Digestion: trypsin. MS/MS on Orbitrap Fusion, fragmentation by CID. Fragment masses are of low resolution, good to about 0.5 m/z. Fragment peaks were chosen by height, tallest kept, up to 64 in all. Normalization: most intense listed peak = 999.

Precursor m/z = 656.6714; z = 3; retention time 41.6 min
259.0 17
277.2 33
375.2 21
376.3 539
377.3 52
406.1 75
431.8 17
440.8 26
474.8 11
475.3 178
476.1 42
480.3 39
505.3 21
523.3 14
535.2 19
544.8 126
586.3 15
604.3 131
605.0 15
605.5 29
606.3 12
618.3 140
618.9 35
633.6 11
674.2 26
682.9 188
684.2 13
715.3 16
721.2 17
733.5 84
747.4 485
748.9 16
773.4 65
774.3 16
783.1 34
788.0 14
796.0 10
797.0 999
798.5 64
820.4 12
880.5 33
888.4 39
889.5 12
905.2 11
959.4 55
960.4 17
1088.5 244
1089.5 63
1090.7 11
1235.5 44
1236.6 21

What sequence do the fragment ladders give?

A neutral mass of 1966.992 Da follows from the precursor at m/z 656.6714 with charge 3+.

y series read C-terminus first; origin at water plus a proton (19.018):
y1 376.3: +357.3 = K(+229.16)
y2 475.3: +99.0 = V
y3 604.3: +129.0 = E
y4 733.5: +129.2 = E
y5 880.5: +147.0 = F
Interval from the last y ion to the full peptide (MH+): 1087.5 = a gap, left open

Beginning at a proton (1.007), read the b ions from the N-terminus:
b ion 674.2: +673.2 = a gap that may be K(+229.16) + S, after taking off the terminal +229.16 (this step gives no order)
b ion 773.4: +99.2 = V
b ion 888.4: +115.0 = D
b ion 959.4: +71.0 = A
b ion 1088.5: +129.1 = E
b ion 1235.5: +147.0 = F

What the steps support is (673.2 Da)VDAEFEEVK[TMT6plex]; they leave the rest open.

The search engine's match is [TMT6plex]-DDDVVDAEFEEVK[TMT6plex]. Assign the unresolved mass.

673.2: [TMT6plex]-DDDV, 673.312 by calculation
Its calculated mass is 1966.978 Da, and the precursor gives 1966.992.

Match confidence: firm, 99%
Interpreted peaks: y1 +K[TMT6plex] at 376.3, y2 +V at 475.3, y3 +E at 604.3, y4 +E at 733.5, y5 +F at 880.5, y5²⁺ at 440.8, y6²⁺ +E at 505.3, b4 at 674.2, b5 +V at 773.4, b6 +D at 888.4, b7 +A at 959.4, b7²⁺ at 480.3, b8 +E at 1088.5, b8²⁺ at 544.8, b9 +F at 1235.5, b9²⁺ at 618.3, b10²⁺ +E at 682.9, b11²⁺ +E at 747.4, b12²⁺ +V at 797.0, y1 iso1 at 377.3, y2 iso1 at 476.1, b5 iso1 at 774.3, b6 iso1 at 889.5, b7 iso1 at 960.4, b8 iso1 at 1089.5, b9 iso1 at 1236.6